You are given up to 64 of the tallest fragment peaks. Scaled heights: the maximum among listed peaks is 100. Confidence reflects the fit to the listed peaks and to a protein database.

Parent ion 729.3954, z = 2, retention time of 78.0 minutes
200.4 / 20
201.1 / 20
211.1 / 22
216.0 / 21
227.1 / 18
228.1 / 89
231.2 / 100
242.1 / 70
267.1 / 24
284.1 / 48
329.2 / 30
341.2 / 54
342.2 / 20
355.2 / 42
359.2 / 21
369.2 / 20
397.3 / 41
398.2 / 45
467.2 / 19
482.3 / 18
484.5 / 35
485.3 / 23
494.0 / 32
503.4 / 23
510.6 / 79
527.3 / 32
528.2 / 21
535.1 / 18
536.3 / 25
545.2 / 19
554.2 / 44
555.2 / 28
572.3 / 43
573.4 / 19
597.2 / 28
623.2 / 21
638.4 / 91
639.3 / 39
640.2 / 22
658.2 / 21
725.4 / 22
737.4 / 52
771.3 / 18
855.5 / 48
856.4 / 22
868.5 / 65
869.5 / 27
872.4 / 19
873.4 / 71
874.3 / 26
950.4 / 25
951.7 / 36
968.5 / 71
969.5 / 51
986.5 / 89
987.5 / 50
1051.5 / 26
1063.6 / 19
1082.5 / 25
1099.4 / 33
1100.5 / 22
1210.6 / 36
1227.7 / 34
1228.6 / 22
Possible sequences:
1) LNTSSSPGELLQVL - confident, 99%
Modifications: none
Chemical formula: C63H108N16O23
Precursor mass error: -0.7 ppm
Cleavages seen: 8 of 13
Precursor neutral mass: 1456.776 Da
Residues the ladder does not order: L1-N2, P7-E9, V13-L14
Marked peaks:
211.1  b2-NH3
228.1  b2
231.2  y2
329.2  b3
341.2  y3-H2O
359.2  y3
398.2  b4-H2O
503.4  b5
572.3  b6-H2O
573.4  b6-H2O 13C
868.5  y8
869.5  y8 13C
873.4  b9
874.3  b9 13C
968.5  b10-H2O
969.5  b10-H2O 13C
986.5  b10
987.5  b10 13C
1082.5  b11-NH3
1099.4  b11
1100.5  b11 13C
1210.6  b12-NH3
1227.7  b12
1228.6  b12 13C

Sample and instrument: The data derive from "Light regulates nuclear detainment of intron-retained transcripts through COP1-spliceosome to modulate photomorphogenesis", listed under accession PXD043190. The sample analysed here came from Arabidopsis thaliana. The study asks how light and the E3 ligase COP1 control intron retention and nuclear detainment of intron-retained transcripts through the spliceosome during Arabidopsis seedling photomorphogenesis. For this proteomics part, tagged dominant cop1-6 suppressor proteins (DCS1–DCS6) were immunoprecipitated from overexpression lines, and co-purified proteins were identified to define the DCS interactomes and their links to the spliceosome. The enzyme used for digestion was trypsin. Tandem mass spectra were obtained on Orbitrap Fusion by means of HCD fragmentation. The fragment scans are low resolution (about ±0.5 m/z).